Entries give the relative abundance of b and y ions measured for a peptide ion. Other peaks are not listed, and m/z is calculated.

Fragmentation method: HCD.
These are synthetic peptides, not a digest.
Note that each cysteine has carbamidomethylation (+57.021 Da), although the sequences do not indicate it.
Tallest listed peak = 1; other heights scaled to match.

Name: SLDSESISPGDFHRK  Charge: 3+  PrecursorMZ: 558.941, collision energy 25
147.113 -- 0.004 y1;
201.123 -- 0.176 b2;
294.174 -- 0.003 y4++;
303.214 -- 0.004 y2;
316.150 -- 0.064 b3;
403.182 -- 0.014 b4;
428.725 -- 0.036 y7++;
472.241 -- 0.064 y8++;
528.783 -- 0.037 y9++;
532.225 -- 0.013 b5;
572.299 -- 0.161 y10++;
587.341 -- 0.020 y4;
619.257 -- 0.012 b6;
636.820 -- 0.090 y11++;
680.336 -- 0.259 y12++;
737.850 -- 1.000 y13++;
759.390 -- 0.005 y6;
794.392 -- 0.019 y14++;
856.442 -- 0.057 y7;
943.474 -- 0.047 y8;
1056.558 -- 0.003 y9

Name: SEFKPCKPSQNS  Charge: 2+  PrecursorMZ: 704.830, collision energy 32
106.050 -- 0.007 y1;
217.082 -- 0.427 b2;
220.093 -- 0.045 y2;
348.151 -- 0.031 y3;
364.150 -- 0.105 b3;
435.183 -- 0.015 y4;
459.211 -- 0.077 y8++;
492.245 -- 0.025 b4;
523.258 -- 0.102 y9++;
532.236 -- 0.387 y5;
589.298 -- 0.023 b5;
595.287 -- 0.017 b10++;
596.793 -- 0.082 y10++;
652.309 -- 0.035 b11++;
660.331 -- 0.107 y6;
661.314 -- 0.072 y11++;
749.329 -- 0.022 b6;
820.362 -- 0.055 y7;
877.424 -- 0.062 b7;
917.415 -- 1.000 y8;
974.476 -- 0.014 b8;
1045.510 -- 0.093 y9;
1061.508 -- 0.017 b9;
1189.567 -- 0.021 b10;
1192.578 -- 0.042 y10

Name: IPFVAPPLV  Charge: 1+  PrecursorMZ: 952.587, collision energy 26
211.144 -- 0.016 b2;
231.170 -- 0.002 y2;
328.223 -- 0.031 y3;
358.213 -- 0.021 b3;
425.276 -- 1.000 y4;
457.281 -- 0.045 b4;
496.313 -- 0.097 y5;
528.318 -- 0.187 b5;
595.381 -- 0.005 y6;
625.371 -- 0.048 b6;
722.424 -- 0.006 b7;
742.450 -- 0.002 y7;
835.508 -- 0.037 b8;
839.503 -- 0.017 y8